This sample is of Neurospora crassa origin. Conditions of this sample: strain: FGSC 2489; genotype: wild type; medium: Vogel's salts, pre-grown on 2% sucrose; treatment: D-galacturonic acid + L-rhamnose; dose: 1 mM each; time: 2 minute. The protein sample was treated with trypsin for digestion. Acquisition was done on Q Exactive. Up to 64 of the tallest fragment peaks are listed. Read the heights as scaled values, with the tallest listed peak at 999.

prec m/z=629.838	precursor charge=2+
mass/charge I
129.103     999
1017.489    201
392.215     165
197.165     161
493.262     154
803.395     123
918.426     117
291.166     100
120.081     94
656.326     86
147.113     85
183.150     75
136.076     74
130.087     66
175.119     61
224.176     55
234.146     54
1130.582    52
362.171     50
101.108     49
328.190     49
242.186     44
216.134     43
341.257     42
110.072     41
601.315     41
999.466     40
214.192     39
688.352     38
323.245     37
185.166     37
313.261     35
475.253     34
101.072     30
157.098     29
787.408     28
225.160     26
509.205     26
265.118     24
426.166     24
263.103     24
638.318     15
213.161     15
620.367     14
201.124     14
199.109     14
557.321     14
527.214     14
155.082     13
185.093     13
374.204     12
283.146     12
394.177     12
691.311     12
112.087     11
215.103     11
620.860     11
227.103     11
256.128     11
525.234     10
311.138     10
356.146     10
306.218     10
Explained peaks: 147.113 -> y1 +K, 234.146 -> y2 +S, 291.166 -> y3 +G, 392.215 -> y4 +T, 493.262 -> y5 +T, 656.326 -> y6 +Y, 803.395 -> y7 +F, 918.426 -> y8 +D, 1017.489 -> y9 +V, 1130.582 -> y10 +I, 242.186 -> b2 +KI, 341.257 -> b3 +V, 129.103 -> y1-H2O, 130.087 -> y1-NH3, 216.134 -> y2-H2O, 374.204 -> y4-H2O, 475.253 -> y5-H2O, 638.318 -> y6-H2O, 999.466 -> y9-H2O, 224.176 -> b2-H2O, 225.160 -> b2-NH3, 323.245 -> b3-H2O, 101.108 -> a1, 214.192 -> a2, 313.261 -> a3, 185.166 -> internal IV-CO, 213.161 -> internal IV, 215.103 -> internal VD, 263.103 -> internal DF, 265.118 -> internal YT, 283.146 -> internal FY-CO, 311.138 -> internal FY, 328.190 -> internal IVD, 362.171 -> internal VDF, 426.166 -> internal DFY, 525.234 -> internal VDFY, 527.214 -> internal DFYT, 120.081 -> imm. F, 136.076 -> imm. Y
Putative peptide: KIVDFYTTGSK, probability 99%
Elemental formula: C58H91N13O18 | Calculated mass: 1257.6605 Da | Backbone bonds with an ion: 10 of 10 | Protein match: RNA-binding protein Vip1 (NCU05488, Q7S6V1) | Organism: Neurospora crassa | Observed mass: 1257.661 Da